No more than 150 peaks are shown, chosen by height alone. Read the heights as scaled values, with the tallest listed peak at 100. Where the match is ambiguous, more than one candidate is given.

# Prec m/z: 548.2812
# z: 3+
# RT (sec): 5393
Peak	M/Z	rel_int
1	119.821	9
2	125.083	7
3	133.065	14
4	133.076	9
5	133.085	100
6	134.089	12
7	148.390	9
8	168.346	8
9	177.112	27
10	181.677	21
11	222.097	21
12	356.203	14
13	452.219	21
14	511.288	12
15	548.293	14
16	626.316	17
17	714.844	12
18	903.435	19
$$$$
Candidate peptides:
1. VEKDPGIPNDWPFK via the M+1 peak (low, 60%)
Neutral mass: 1641.822 Da (M+1 peak)
Marked peaks: 452.219 -> y7^2+, 626.316 -> b6, 903.435 -> y7

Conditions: Material from Arabidopsis thaliana was analysed. The digestion used trypsin. The spectra were recorded on LTQ Orbitrap.